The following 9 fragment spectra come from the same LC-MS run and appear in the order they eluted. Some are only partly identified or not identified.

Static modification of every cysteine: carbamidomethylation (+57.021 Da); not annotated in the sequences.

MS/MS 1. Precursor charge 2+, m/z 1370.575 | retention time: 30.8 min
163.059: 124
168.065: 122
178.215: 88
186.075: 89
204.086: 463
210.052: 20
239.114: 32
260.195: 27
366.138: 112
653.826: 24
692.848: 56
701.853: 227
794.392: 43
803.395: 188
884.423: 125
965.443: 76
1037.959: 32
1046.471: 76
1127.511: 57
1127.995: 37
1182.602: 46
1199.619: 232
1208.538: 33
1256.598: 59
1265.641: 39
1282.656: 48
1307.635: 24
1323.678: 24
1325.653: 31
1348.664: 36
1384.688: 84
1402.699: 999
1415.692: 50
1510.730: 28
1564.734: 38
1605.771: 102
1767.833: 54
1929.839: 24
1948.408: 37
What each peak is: y2 = 260.195, b2 = 239.114, HexNAc-2H2O = 168.065, HexNAc-H2O = 186.075, HexNAc = 204.086, HexHexNAc = 366.138, Y2+Fuc(2+) = 884.423, Y1+Fuc = 1564.734, Y2+Fuc = 1767.833
Sequence: HTNM[+15.9949]N[+1524.5336]LTQLK, probable
Modified residues: oxidation on M4 and an N-glycan of composition HexNAc2Hex6Fuc1 on N5

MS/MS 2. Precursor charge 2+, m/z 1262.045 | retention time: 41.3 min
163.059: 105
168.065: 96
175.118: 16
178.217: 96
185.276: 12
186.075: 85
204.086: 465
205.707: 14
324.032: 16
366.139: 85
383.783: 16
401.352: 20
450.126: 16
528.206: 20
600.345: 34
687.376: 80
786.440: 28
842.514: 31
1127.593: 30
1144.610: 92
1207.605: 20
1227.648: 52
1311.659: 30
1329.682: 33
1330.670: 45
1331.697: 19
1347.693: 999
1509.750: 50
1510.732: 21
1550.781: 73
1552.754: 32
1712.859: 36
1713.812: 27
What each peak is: y1 = 175.118, y6 = 600.345, y7 = 687.376, y8 = 786.440, HexNAc-2H2O = 168.065, HexNAc-H2O = 186.075, HexNAc = 204.086, HexHexNAc = 366.139, Y1+Fuc = 1509.750, Y2+Fuc = 1712.859
Sequence: IM[+15.9949]N[+1362.4808]VSGGPITR, probable
Modified residues: oxidation on M2 and an N-glycan of composition HexNAc2Hex5Fuc1 on N3

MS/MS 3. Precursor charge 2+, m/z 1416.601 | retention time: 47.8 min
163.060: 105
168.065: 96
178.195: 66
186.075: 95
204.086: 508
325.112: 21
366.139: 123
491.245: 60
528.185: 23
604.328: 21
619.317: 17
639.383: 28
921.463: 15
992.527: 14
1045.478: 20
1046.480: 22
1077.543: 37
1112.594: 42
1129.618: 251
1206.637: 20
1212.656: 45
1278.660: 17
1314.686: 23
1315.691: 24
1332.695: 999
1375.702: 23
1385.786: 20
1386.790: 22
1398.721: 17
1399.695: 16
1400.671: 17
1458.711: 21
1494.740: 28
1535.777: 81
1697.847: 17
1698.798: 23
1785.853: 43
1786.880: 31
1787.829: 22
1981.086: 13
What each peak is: nothing assigned
Sequence: no confident match

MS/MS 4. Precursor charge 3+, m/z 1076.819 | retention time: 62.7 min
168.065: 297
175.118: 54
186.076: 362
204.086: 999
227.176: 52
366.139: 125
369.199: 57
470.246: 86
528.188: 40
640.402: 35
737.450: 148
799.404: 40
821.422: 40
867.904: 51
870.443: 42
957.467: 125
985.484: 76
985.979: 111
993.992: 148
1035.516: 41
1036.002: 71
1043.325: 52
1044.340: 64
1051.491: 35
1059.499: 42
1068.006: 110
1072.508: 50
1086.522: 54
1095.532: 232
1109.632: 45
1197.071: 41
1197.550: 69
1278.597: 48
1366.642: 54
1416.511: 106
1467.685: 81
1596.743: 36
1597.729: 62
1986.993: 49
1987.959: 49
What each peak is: y1 = 175.118, y3 = 369.199, y4 = 470.246, y7 = 799.404, y8 = 870.443, y9 = 957.467, y10 = 1072.508, b2 = 227.176, HexNAc-2H2O = 168.065, HexNAc-H2O = 186.076, HexNAc = 204.086, HexHexNAc = 366.139, Hex2HexNAc = 528.188, Y0(2+) = 993.992, Y1(2+) = 1095.532, Y2(2+) = 1197.071, Y0 = 1986.993
Sequence: ILLTCSLNDSATEVTGHR plus an N-glycan near 1241 Da; its composition is open, probable

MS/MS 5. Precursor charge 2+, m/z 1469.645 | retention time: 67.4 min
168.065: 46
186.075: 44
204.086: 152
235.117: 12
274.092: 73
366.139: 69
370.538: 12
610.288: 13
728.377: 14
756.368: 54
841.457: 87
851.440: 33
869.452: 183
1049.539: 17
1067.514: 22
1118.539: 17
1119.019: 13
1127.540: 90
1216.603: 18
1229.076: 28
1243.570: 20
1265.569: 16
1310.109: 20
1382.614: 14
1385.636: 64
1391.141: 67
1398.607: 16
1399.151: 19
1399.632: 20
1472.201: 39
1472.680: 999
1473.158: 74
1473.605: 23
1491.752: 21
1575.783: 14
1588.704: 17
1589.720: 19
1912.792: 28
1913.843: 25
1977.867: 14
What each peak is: nothing assigned
Sequence: no confident match

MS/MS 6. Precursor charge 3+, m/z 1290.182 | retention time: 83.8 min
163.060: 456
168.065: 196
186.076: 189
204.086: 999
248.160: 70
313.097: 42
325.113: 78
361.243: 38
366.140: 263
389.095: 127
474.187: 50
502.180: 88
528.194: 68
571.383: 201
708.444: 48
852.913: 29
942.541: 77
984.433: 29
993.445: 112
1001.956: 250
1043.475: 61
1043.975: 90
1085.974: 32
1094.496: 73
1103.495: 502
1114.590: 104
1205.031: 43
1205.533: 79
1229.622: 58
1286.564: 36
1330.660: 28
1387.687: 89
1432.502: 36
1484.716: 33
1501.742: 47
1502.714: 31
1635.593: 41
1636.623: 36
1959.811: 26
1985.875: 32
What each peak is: nothing assigned
Sequence: no confident match

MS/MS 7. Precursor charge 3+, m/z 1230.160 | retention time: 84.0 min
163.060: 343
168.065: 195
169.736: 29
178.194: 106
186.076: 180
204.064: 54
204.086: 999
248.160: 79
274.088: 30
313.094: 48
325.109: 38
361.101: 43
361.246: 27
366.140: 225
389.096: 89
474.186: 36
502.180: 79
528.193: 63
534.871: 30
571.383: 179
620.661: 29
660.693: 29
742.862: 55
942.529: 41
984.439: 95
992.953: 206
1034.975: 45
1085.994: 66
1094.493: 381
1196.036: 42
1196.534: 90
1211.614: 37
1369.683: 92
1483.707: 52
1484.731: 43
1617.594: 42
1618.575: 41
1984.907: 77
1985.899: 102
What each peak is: nothing assigned
Sequence: unidentified

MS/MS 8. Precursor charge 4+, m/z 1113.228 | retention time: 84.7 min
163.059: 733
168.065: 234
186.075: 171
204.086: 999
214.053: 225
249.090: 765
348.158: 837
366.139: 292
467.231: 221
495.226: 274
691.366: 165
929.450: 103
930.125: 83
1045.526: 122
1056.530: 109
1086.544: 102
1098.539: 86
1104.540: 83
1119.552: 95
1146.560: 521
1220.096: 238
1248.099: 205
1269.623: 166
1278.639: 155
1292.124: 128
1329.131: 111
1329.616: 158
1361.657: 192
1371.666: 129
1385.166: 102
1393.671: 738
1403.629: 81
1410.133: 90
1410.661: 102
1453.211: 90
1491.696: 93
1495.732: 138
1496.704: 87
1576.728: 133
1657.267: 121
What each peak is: y6 = 691.366, y9 = 1056.530, y12 = 1371.666, b2 = 249.090, b3 = 348.158, b4 = 495.226, b9 = 1098.539, b12-H2O = 1410.661, a4 = 467.231, HexNAc-2H2O = 168.065, HexNAc-H2O = 186.075, HexNAc = 204.086, HexHexNAc = 366.139, Y1(3+) = 929.450, Y0(2+) = 1292.124, Y1(2+) = 1393.671, Y4(2+) = 1657.267
Sequence: TM[+15.9949]VFPVMYLN[+1864.6342]ESVHIDKETASR at M+2, probable
Modified residues: oxidation on M2 and an N-glycan of composition HexNAc2Hex9 on N10

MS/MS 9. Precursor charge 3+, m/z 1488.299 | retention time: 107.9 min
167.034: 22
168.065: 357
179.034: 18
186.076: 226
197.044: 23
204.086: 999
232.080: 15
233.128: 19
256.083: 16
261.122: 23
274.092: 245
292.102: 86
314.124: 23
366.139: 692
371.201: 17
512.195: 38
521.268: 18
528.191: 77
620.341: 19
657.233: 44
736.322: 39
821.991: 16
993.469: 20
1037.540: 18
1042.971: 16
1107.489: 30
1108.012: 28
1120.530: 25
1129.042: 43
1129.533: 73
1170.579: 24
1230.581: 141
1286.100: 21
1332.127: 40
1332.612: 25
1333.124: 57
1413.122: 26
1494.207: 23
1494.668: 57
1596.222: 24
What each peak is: y3 = 371.201, y6 = 736.322, y9 = 993.469, y10 = 1107.489, b5 = 620.341, HexNAc-2H2O = 168.065, HexNAc-H2O = 186.076, HexNAc = 204.086, NeuAc-H2O = 274.092, NeuAc = 292.102, HexHexNAc = 366.139, HexHexNAcFuc = 512.195, Hex2HexNAc = 528.191, HexHexNAcNeuAc = 657.233, Y0(2+) = 1129.042, Y1(2+) = 1230.581, Y2(2+) = 1332.127, internal-PY-CO = 233.128, internal-PY = 261.122
Sequence: VFPYISVMVNNGSLSYDHSK, glycosylated (about 2206 Da of glycan, composition uncertain), probable

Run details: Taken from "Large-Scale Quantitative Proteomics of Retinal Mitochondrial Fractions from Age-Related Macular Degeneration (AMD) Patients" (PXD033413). organism=Homo sapiens. Proteins were subjected to digestion with trypsin. Spectrometer: Orbitrap Fusion Lumos.